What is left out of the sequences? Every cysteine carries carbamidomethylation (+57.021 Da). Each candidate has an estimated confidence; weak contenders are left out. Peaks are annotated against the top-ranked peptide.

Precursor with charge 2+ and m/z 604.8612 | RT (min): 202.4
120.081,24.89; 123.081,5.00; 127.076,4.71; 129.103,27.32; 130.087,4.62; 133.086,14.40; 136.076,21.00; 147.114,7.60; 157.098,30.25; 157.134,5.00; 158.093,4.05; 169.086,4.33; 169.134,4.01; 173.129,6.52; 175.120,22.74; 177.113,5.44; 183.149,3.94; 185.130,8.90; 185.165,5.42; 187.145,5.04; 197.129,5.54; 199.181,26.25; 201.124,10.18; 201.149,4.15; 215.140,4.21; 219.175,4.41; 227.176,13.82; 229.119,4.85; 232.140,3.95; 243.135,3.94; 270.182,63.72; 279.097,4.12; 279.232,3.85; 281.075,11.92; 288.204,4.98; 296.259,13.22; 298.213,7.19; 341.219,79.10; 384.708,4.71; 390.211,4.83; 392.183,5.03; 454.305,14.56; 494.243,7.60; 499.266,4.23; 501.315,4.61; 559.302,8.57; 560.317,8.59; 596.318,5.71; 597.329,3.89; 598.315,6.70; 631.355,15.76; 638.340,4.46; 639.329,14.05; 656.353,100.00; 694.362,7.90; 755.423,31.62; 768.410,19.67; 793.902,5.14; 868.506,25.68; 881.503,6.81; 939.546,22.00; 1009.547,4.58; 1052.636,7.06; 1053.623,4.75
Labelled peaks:
y1	175.120
y4	559.302
y5	656.353
y6	755.423
y7	868.506
y8	939.546
y9	1052.636
b1	157.098
b2	270.182
b3	341.219
b4	454.305
y1-17	158.093
y5-18	638.340
y5-17	639.329
a1	129.103
internal LA-28	157.134
internal VP-28	169.134
internal LA	185.130
internal VP	197.129
internal LAL	298.213
Leading candidate: (+43.01)-ILALVPPWTR
Est. probability: 99%
PTMs: carbamylation on the N-terminus
Theoretical neutral mass: 1207.7077 Da
Error: +0.1 ppm
Measured neutral mass: 1207.708 Da
Order not fixed by the main ion series: P7-T9

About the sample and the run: Biological source: Homo sapiens. Sample details: run type: fraction series; strain: HEK293; material: cells; dose: 250 µg peptide; fraction: 04. The protease here was trypsin. The technique used to fragment the peptides was HCD.